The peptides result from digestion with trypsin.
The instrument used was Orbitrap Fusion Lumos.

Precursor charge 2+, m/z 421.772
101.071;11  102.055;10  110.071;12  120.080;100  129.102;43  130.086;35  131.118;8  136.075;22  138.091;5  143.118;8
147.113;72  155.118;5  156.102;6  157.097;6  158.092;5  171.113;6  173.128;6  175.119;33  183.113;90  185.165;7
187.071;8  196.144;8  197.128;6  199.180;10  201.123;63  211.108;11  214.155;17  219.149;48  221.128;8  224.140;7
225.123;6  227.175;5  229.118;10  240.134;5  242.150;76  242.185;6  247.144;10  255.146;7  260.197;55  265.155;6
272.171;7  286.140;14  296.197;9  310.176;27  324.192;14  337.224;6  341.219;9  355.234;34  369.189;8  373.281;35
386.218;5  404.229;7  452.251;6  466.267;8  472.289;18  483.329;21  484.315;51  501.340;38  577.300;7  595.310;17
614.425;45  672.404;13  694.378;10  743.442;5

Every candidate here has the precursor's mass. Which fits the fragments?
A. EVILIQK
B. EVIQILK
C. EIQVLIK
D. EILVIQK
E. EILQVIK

Answer: B

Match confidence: 98%
Fragment annotation:
101.071	imm(Q)
102.055	a1
129.102	y1-H2O
130.086	y1-NH3
147.113	y1
201.123	a2
211.108	b2-H2O
229.118	b2
242.185	y2-H2O
260.197	y2
324.192	b3-H2O
341.219	int. VIQ
355.234	int. IQI
373.281	y3
452.251	b4-H2O
483.329	y4-H2O
484.315	y4-NH3
501.340	y4
614.425	y5